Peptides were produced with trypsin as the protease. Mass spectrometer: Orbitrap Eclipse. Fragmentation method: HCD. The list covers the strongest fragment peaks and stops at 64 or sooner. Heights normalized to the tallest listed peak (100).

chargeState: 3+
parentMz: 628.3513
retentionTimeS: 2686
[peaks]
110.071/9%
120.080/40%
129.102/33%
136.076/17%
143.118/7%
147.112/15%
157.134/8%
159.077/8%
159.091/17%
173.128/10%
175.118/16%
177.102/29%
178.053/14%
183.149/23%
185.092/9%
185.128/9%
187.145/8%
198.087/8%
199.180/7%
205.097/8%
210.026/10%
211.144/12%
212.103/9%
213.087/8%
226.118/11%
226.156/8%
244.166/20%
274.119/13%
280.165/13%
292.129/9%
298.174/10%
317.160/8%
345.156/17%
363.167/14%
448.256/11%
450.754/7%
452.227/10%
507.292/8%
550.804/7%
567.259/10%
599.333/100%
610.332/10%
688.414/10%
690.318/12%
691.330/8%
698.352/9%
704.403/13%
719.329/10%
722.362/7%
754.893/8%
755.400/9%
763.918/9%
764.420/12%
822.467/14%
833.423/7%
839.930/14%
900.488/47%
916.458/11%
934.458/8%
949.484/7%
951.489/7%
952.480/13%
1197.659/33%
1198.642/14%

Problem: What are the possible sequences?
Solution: FGSAIPIPSLPDKQVTGR
Reliability: almost certain, 99%

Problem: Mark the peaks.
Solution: y(11)^2 599.333 | y(8) 900.488 | imm F 120.080 | y(11) 1197.659 | a(2) 177.102 | internal IP-CO 183.149 | b(4)-H2O 345.156 | y(1) 175.118 | b(4) 363.167 | b(3)-H2O 274.119 | y(13)^2 704.403 | internal IPS-H2O 280.165 | internal IP 211.144 | y(6) 688.414 | internal IPS 298.174 | b(3) 292.129 | internal AI 185.128 | internal PS 185.092 | internal AI-CO 157.134 | b(2) 205.097 | internal SA 159.077 | internal PD 213.087 | y(9)^2 507.292 | y(8)^2 450.754 | y(10)^2 550.804

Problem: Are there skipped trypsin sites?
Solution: Total missed: 1 (after K13).